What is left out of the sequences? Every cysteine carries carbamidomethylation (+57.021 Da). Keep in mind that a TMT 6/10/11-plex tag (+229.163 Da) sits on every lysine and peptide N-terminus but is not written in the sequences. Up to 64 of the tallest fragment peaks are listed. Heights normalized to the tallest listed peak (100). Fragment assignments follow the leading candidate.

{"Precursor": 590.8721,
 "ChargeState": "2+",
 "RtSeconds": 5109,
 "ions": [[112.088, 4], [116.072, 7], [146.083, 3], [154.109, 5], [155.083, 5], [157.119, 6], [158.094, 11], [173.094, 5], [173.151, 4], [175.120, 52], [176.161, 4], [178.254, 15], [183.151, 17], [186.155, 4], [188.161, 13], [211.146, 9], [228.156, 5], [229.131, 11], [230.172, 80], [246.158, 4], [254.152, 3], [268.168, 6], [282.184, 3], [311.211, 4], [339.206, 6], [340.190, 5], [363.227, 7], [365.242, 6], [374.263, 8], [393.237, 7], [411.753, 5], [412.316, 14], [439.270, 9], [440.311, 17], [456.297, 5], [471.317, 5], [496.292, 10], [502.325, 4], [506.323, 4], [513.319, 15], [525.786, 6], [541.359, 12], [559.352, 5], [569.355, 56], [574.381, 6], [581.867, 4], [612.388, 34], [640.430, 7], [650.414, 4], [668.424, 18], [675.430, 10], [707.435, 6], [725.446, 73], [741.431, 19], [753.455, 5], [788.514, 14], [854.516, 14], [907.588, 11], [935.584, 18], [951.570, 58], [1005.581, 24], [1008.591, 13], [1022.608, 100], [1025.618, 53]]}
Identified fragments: 175.12 (y1), 246.16 (y2), 456.30 (y4), 513.32 (y5), 612.39 (y6), 741.43 (y7), 854.52 (y8), 440.31 (b2), 569.36 (b3), 668.42 (b4), 725.45 (b5), 935.58 (b7), 158.09 (y1-NH3), 229.13 (y2-NH3), 439.27 (y4-NH3), 496.29 (y5-NH3), 650.41 (b4-H2O), 707.44 (b5-H2O), 412.32 (a2), 541.36 (a3), 640.43 (a4), 907.59 (a7), 581.87 (p-H2O^2+), 155.08 (GP internal), 183.15 (PL-CO internal), 211.15 (PL internal), 254.15 (VGP internal), 268.17 (GPL internal), 282.18 (PLA internal), 339.21 (GPLA internal), 112.09 (immonium R-NH3), 230.17 (tag ion)
Rank 1: PIEVGPLAR
Confidence in the match: firm
Chemical formula: C51[13C]4H94N13[15N]O14; Precursor mass error: +10.0 ppm; Intensity explained: 57%; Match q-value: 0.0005; Organism: Desulfitobacterium hafniense; Precursor neutral mass: 1179.730 Da

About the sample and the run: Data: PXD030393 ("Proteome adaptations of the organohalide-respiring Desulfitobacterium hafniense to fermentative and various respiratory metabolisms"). Sample origin: Desulfitobacterium hafniense DCB-2. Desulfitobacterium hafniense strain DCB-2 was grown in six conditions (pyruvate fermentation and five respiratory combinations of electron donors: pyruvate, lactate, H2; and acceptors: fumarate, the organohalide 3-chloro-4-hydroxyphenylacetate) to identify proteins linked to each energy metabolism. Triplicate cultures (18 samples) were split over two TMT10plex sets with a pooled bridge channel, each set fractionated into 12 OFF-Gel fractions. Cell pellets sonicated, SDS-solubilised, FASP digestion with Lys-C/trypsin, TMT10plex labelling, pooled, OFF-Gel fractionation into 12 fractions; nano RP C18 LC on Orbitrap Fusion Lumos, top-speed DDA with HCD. The sample: strain: DCB-2; material: cells; extract: OFF-Gel peptide fraction; fraction: 08. Proteolysis: trypsin. Recorded with HCD fragmentation (instrument: Orbitrap Fusion Lumos).